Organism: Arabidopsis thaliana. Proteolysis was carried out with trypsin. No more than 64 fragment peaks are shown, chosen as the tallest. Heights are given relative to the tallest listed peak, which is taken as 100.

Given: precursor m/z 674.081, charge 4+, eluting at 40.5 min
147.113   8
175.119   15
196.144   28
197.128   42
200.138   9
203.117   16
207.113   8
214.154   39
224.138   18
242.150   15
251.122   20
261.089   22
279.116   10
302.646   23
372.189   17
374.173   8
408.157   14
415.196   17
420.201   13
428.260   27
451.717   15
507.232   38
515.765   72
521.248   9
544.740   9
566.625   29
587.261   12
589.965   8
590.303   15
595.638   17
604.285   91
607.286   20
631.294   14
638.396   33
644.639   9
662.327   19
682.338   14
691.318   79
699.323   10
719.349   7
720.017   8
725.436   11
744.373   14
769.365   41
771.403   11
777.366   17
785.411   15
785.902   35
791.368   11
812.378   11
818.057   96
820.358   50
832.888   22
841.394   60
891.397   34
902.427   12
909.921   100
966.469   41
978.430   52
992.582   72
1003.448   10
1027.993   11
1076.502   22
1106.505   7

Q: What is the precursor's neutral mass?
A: 2692.295 Da [(m/z − 1.00728) × 4].

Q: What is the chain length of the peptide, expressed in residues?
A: Its length is 23 residues.

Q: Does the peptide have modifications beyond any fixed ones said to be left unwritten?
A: No, there is none to report.

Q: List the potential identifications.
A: {"QLFMELLHQRPGHQSAESPSMNR": "very strong, 99%"}

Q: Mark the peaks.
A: 175.119: y1+ +R, 420.201: y3+ +MN, 507.232: y4+ +S, 604.285: y5+ +P, 302.646: y5++, 691.318: y6+ +S, 820.358: y7+ +E, 891.397: y8+ +A, 978.430: y9+ +S, 699.323: y13++, 777.366: y14++ +R, 841.394: y15++ +Q, 909.921: y16++ +H, 966.469: y17++ +L, 644.639: y17+++, 682.338: y18+++ +L, 818.057: y21+++ +FME, 242.150: b2+ +QL, 587.261: y5-NH3+, 544.740: y10-H2O++, 832.888: y15-NH3++, 224.138: b2-H2O+, 372.189: b3-NH3+, 631.294: b5-H2O+, 744.373: b6-H2O+, 785.411: b13-H2O++, 785.902: b13-NH3++, 214.154: a2+, 251.122: internal FM-CO, 261.089: internal ME, 279.116: internal FM, 374.173: internal MEL, 408.157: internal FME